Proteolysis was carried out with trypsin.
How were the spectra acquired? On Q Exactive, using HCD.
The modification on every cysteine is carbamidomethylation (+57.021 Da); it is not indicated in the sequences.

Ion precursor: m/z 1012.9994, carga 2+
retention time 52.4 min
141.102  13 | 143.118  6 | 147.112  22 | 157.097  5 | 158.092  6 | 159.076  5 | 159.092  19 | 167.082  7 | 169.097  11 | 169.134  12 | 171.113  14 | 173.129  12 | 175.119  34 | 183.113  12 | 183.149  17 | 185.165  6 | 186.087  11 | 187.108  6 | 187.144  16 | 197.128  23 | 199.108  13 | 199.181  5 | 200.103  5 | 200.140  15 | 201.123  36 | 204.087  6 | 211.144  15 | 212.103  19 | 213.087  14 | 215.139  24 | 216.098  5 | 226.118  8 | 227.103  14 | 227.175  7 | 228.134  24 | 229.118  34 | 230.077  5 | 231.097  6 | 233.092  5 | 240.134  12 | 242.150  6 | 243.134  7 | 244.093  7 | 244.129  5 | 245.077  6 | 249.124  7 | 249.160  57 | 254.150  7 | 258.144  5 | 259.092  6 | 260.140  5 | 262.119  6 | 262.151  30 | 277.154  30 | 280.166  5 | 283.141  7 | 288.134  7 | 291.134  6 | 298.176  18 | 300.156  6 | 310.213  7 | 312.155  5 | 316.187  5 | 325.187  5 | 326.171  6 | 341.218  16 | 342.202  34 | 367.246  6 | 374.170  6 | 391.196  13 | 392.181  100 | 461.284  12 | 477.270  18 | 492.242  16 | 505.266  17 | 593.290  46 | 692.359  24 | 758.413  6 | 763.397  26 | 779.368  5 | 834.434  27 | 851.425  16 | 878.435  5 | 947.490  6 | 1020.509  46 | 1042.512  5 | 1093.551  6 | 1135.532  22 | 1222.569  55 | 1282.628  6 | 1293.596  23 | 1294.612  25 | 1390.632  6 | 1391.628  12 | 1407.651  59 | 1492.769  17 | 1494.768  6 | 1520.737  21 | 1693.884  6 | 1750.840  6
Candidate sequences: {"YLDILNASDWAAVTTESR": "50%", "YLDLLNASDWAAVTTESR": "50%"}
Mass alone cannot separate the I and L versions.
Marked peaks (top candidate):
  143.118 int(AV-CO)
  158.092 y1-NH3
  159.076 int(AS)
  159.092 imm W
  171.113 int(AV)
  173.129 int(VT-CO)
  175.119 y1
  183.113 int(VT-H2O)
  186.087 int(NA)
  199.181 int(IL-CO)
  200.140 int(LN-CO)
  201.123 int(VT)
  213.087 int(TE-H2O)
  227.175 int(IL)
  228.134 int(LN)
  229.118 int(LD)
  231.097 int(TE)
  242.150 int(AAV)
  249.160 a2
  262.151 y2
  277.154 b2
  341.218 int(ILN)
  342.202 int(LDI)
  374.170 b3-H2O
  391.196 y3
  392.181 b3
  477.270 a4
  492.242 y4
  505.266 b4
  593.290 y5
  692.359 y6
  763.397 y7
  834.434 y8
  1020.509 y9
  1135.532 y10
  1222.569 y11
  1293.596 y12
  1390.632 y13-NH3
  1407.651 y13
  1520.737 y14